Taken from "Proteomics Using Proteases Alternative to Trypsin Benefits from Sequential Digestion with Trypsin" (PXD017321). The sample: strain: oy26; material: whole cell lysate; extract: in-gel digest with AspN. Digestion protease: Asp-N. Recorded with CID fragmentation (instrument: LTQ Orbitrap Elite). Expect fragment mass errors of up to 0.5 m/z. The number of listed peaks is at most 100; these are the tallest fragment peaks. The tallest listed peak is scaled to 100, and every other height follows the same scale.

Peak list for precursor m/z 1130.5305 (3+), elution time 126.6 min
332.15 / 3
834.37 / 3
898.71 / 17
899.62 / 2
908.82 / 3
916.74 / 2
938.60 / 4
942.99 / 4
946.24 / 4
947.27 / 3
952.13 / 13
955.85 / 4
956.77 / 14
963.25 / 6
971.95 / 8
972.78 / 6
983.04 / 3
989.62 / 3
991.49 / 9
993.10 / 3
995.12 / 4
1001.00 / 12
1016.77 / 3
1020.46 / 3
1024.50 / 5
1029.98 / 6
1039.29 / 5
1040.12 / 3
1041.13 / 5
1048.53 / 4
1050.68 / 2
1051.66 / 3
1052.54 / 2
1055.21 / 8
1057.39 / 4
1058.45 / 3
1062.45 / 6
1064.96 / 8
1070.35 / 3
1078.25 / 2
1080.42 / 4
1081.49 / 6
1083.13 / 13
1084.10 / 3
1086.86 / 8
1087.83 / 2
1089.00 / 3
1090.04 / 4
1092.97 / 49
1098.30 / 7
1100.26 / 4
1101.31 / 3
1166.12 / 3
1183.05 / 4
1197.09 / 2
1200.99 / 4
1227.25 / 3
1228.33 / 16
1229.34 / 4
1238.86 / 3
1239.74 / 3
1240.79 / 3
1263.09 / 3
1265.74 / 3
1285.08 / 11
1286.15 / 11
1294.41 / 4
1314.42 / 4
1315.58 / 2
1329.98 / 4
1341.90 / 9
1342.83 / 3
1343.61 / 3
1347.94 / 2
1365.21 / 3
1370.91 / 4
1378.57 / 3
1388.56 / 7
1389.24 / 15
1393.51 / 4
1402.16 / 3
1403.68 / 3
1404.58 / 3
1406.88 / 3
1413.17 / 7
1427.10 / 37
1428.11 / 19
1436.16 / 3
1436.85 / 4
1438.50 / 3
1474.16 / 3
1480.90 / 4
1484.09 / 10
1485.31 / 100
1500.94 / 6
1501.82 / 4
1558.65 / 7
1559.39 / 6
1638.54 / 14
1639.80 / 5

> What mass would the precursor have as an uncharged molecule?
The m/z less the proton mass (1.00728), all multiplied by 3, is 3388.570 Da.

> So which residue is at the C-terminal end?
Proline, written P.

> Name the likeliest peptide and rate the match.
DC(cam)FPSTLNYYAFPKSVC(cam)TSVNEIIC(cam)HGIP, 99%

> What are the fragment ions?
| m/z | ion |
|---|---|
| 1427.10 | y25-H2O²⁺ or y25-NH3²⁺ |
| 898.71 | y16-H2O²⁺ |
| 1228.33 | y21²⁺ |
| 1285.08 | y22²⁺ |
| 1484.09 | b25²⁺ or y26²⁺ |
| 1341.90 | y23²⁺ |
| 1558.65 | b13-H2O |
| 1080.42 | b9-H2O |
| 938.60 | y8 |